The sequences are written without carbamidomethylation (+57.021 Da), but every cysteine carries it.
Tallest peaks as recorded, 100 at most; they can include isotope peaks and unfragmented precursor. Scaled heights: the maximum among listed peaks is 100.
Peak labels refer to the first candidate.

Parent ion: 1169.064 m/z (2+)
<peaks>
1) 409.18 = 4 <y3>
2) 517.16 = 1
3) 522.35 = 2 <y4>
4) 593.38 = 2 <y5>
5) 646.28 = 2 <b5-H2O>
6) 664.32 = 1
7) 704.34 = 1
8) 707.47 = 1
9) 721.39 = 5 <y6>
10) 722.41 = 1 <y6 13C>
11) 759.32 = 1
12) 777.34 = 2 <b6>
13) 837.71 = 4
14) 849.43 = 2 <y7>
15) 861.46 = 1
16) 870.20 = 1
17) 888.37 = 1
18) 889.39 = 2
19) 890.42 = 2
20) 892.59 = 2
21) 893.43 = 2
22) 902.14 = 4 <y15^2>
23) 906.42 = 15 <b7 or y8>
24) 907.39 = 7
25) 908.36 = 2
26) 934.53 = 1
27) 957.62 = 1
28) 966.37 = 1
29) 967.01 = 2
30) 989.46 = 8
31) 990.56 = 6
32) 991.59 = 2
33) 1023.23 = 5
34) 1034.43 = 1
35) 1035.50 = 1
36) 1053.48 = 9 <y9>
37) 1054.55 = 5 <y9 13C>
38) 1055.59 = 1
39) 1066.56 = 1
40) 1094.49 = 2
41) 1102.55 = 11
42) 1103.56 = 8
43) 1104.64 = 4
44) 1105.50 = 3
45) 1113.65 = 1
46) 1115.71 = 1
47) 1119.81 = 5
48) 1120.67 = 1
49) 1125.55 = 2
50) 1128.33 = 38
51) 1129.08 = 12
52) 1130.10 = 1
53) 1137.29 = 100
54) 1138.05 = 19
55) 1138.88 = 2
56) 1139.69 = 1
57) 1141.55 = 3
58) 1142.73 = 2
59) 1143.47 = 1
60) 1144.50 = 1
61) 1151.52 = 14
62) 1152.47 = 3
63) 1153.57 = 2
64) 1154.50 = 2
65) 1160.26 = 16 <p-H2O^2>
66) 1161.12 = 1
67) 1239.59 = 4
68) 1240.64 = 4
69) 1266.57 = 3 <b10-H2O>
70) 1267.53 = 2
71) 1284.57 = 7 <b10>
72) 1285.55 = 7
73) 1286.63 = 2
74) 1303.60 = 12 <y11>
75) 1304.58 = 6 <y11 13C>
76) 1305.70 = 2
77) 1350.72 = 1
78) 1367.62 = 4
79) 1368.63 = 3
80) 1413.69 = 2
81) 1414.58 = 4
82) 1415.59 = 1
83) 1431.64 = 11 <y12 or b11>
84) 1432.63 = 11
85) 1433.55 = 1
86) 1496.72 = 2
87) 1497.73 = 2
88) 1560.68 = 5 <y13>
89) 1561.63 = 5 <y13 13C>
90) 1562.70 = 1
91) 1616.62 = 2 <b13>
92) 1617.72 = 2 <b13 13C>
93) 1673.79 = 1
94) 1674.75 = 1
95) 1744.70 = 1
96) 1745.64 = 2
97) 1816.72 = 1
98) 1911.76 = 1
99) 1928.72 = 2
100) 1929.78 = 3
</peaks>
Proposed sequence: EYLEEIEQHLM[Oxidation]GQQALFSR
Match probability: 0.99
Modifications: oxidation on M11
Calculated monoisotopic mass: 2336.1107 Da
Cleavages seen: 9 of 18
Order taken from the database: E1-E4, E5-I6, E7-Q8, H9-L10, M11-G12, F17-R19

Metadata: Experimental condition: run type: standard; material: synthetic tryptic peptide pool. Recorded with CID fragmentation (instrument: Orbitrap Fusion ETD). Fragment tolerance: 0.5 m/z. The sample consists of synthetic peptides.